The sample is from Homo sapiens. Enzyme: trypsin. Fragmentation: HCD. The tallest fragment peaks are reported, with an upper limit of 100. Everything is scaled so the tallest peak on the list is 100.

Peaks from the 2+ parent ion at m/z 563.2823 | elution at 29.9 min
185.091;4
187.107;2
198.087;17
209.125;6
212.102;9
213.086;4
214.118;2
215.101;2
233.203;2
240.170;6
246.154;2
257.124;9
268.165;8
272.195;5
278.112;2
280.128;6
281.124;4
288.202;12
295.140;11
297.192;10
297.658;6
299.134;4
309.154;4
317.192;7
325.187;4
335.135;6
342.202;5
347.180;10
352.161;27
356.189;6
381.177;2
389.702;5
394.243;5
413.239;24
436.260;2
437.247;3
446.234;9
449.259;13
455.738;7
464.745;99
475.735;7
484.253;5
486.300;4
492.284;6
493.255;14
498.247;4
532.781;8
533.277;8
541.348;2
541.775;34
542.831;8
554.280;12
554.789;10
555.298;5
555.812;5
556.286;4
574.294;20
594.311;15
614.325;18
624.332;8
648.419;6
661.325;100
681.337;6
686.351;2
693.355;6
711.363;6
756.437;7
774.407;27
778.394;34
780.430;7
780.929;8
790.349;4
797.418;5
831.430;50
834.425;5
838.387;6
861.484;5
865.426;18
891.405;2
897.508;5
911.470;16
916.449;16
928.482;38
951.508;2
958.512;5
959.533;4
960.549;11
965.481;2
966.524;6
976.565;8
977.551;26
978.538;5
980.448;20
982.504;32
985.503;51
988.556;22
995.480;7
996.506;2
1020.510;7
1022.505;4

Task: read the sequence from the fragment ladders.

The precursor ion (m/z 563.2823, charge 2+) has a neutral mass of 1124.550 Da.

y series, C-terminal end first, starting from the mass of water plus a proton (19.018):
y2 246.154: +227.136 = a mass that would fit A + R, or L/I + N, or Q + V
y3 317.192: +71.038 = A
y4 446.234: +129.042 = E
y5 574.294: +128.060 = Q
y6 661.325: +87.031 = S
y7 774.407: +113.082 = L/I
y8 831.430: +57.023 = G
y9 928.482: +97.052 = P
y10 985.503: +57.021 = G
Intact peptide (MH+) less the final y ion: 140.05 = P with the terminal +43.01

b ladder (N-terminus first), start = proton (1.007):
b? 198.087: +197.080 = a stretch of undetermined residues
b? 295.140: +97.053 = P
b? 352.161: +57.021 = G

From these steps alone: [Carbamyl]-PGPGLSQEA[227.136]. L is written for L/I.

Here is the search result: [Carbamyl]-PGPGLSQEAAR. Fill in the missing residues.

AR accounts for the 227.136 gap (calc. 227.138).
Its calculated mass is 1124.557 Da, and the precursor gives 1124.550.

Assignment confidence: firm
Assignments: {"198.087": "b2", "212.102": "internal-GPG", "246.154": "y2", "268.165": "internal-PGL", "295.140": "b3", "317.192": "y3", "325.187": "internal-GPGL", "352.161": "b4", "446.234": "y4", "455.738": "y9-H2O 2+", "464.745": "y9 2+", "484.253": "y10-H2O 2+", "493.255": "y10 2+", "554.280": "p-H2O 2+", "556.286": "y5-H2O", "574.294": "y5", "661.325": "y6", "774.407": "y7", "831.430": "y8", "928.482": "y9", "985.503": "y10"}